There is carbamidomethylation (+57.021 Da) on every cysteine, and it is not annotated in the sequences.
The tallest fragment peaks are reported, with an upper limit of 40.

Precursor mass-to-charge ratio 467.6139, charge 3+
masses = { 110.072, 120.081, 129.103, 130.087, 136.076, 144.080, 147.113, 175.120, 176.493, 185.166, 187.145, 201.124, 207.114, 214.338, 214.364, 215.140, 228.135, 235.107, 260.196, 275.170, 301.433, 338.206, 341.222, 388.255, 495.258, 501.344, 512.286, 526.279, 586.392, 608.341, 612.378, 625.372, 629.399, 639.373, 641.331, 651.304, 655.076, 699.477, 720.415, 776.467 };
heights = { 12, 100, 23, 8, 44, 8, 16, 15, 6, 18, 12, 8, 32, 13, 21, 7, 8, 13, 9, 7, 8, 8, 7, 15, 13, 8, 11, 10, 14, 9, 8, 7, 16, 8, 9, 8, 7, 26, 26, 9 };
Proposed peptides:
#1 KAPTNLFQIIQK	0.99
PTMs: none
Mass error: +0.8 ppm
Share of listed intensity explained: 41%
Bonds covered: 7 of 11
Protein match: calpain-2 (capn2b, Q504F5)
Residues: 219-230
Measured neutral mass: 1399.820 Da
Order taken from the database: K1-N5
Identified fragments:
120.08 immonium F
129.10 y1-H2O
130.09 y1-NH3
147.11 y1
275.17 y2
388.26 y3
495.26 b5-NH3
501.34 y4
512.29 b5
608.34 b6-NH3
612.38 y5-NH3
625.37 b6
629.40 y5
776.47 y6

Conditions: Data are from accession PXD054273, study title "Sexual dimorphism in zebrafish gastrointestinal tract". Sampled organism(s): Danio rerio. The sample: material: gastrointestinal tract. Enzymatic digestion was performed using trypsin. Fragment spectra were generated by HCD and measured on Q Exactive HF.